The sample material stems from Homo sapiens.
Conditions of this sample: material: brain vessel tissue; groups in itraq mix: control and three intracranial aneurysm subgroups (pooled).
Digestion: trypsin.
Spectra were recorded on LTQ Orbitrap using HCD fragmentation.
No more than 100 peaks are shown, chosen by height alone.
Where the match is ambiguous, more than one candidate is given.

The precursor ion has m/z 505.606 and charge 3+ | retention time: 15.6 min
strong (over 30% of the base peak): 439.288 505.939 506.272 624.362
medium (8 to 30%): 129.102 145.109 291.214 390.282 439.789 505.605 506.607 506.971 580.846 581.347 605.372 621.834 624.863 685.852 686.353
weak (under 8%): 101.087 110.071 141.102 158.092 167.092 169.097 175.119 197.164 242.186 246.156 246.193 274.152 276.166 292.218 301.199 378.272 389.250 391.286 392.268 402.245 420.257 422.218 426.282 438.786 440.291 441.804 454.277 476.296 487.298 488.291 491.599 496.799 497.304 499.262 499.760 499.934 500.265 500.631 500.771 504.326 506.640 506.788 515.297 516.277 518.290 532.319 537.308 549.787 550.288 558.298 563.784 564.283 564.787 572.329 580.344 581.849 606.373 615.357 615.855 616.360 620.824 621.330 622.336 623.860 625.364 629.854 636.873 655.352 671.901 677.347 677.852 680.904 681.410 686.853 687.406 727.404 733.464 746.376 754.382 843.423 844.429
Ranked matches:
#1 (+144.10)-ELERPGGNEITR, 99%
Mods: an iTRAQ 4-plex tag on the N-terminus; Chemical formula: C60[13C]3H107N20[15N]O22; Calculated mass: 1513.7971 Da; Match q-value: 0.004; From protein: Fibrinogen alpha chain (FGA, P02671); Protein positions: 260-271; Neutral mass: 1513.796 Da; Termini: one end was not made by the enzyme; Stretches of unproven order: L2-E3, G6-N8
Fragment matches: 145.11 whole tag, 158.09 y1-NH3, 175.12 y1, 246.16 a1, 274.15 b1, 276.17 y2, 389.25 y3, 422.22 y8 2+, 499.26 b8 2+, 499.76 b8 2+ isotope, 499.93 prec-NH3 3+, 500.27 y9 2+, 500.77 y9 2+ isotope, 505.61 prec 3+, 516.28 b3, 518.29 y4, 563.78 b9 2+, 621.33 y11 2+, 621.83 y11 2+ isotope, 622.34 y11 2+ 2nd isotope, 655.35 b4-NH3, 746.38 y7, 843.42 y8, 844.43 y8 isotope